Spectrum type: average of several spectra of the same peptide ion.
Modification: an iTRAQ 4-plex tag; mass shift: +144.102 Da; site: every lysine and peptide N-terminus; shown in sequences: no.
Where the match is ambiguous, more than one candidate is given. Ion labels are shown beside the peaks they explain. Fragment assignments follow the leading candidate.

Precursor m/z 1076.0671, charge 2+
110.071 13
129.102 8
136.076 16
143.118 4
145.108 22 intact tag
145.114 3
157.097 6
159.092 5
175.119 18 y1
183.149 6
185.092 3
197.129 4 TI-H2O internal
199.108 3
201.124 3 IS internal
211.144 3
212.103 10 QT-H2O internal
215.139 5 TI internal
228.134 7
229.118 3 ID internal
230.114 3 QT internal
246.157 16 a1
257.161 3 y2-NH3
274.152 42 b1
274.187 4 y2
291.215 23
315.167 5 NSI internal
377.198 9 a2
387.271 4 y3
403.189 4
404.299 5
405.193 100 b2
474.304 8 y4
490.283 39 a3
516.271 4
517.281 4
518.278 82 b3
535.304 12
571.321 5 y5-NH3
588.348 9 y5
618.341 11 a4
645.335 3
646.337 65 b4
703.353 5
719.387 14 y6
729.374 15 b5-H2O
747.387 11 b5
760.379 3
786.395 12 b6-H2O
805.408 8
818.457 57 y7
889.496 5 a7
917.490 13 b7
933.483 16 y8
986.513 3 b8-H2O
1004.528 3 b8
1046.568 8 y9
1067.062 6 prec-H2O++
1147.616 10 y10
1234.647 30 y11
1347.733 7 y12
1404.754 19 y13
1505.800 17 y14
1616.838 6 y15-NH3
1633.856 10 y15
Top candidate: EMIQTGISTIDVMNSIVR
Probability correct: 0.99
Modified residues: only the fixed ones
Formula: C88[13C]3H159N24[15N]O30S2
Explained intensity: 83%
Bonds covered: 17 of 17

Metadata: Biological source: Plasmodium falciparum. Dissociation method: HCD.